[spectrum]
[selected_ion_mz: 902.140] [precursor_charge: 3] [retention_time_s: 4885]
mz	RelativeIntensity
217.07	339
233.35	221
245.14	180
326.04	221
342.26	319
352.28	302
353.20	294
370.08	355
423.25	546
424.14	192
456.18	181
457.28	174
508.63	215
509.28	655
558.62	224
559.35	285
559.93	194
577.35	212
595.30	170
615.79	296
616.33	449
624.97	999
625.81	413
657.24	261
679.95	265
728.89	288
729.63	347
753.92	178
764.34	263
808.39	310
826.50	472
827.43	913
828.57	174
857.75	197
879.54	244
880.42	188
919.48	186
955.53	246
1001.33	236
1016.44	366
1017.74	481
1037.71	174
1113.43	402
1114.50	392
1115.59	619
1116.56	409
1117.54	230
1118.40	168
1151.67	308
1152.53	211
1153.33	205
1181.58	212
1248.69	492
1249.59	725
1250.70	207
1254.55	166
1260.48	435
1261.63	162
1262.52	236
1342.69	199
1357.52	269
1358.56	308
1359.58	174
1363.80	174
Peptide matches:
* VPFSAFRPVNPEDPPLDPFLVHTL 0.98
PTMs: none | Calculated monoisotopic mass: 2703.4061 Da | Cleavages seen: 8 of 23 | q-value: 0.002 | Neutral mass: 2703.398 Da | Specificity: one end was not made by the enzyme
Peak labels:
370.08 y3
558.62 b10^2
624.97 y11^2
728.89 b13^2
826.50 y7
1115.59 b10
1116.56 b10 iso1
1151.67 y10
1152.53 y10 iso1
1181.58 y21^2
1248.69 y11
1254.55 y22^2
1363.80 y12

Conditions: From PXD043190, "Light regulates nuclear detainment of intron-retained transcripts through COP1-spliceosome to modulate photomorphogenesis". The sample was sourced from Arabidopsis thaliana. Sample conditions: genotype: DCS6 overexpression (YFP tag); treatment: immunoprecipitation bait DCS6 (YFP tag). The proteins had been digested by trypsin. Fragmentation was carried out by HCD, with Orbitrap Fusion as the instrument. Fragments were measured at unit resolution, so match them within 0.5 m/z.